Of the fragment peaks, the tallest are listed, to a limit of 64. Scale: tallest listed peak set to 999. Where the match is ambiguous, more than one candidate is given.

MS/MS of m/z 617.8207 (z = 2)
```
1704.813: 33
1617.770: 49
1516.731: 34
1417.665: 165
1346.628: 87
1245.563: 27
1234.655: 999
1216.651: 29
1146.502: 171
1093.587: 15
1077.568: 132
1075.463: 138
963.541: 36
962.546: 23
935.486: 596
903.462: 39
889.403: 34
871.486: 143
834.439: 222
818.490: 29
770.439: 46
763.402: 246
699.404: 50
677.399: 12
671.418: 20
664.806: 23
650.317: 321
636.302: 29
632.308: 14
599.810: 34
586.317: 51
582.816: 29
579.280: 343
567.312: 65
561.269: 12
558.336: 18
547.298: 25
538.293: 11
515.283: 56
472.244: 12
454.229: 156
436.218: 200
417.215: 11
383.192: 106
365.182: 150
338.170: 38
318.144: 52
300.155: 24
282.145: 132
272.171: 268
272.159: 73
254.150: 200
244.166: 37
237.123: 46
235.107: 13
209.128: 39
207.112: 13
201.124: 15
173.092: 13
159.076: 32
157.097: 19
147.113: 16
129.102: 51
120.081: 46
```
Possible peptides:
  E[+57.0215]ITALAPSTM[+15.9949]K (long shot, 35%)
  [+57.0215]-EITALAPSTM[+15.9949]K (long shot, 30%)
Marked peaks (best match): y1 +K (147.113) | y5 (579.280) | y6 +A (650.317) | y7 +L (763.402) | y8 +A (834.439) | y9 +T (935.486) | b2 +E[+57.0215]I (300.155) | b4 +TA (472.244) | y1-H2O (129.102) | y5-CH4SO (515.283) | y5-H2O (561.269) | y6-CH4SO (586.317) | y6-H2O (632.308) | y7-CH4SO (699.404) | y8-CH4SO (770.439) | y9-CH4SO (871.486) | b2-H2O (282.145) | b3-H2O (383.192) | b4-H2O (454.229) | b5-H2O (567.312) | a1 (159.076) | a2 (272.159)

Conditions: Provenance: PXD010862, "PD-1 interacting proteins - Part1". Organism: Mus musculus. The study identifies proteins interacting with the coinhibitory receptor PD-1 in primary mouse CD4+ effector T cells by affinity purification of endogenously Twin-Strep-tagged PD-1 followed by mass spectrometry. Cells from PD-1-OST knock-in mice and from wild-type control mice were left unstimulated or treated with pervanadate for 2, 5 or 15 min, in three independent biological replicates. Conditions of this sample: material: CD4+ effector T cells; extract: Strep-Tactin affinity purification of PD-1 complexes. Protease: trypsin. Run on Orbitrap Fusion Lumos. Where isotope peaks gave a fragment's charge, it was converted to its singly charged m/z.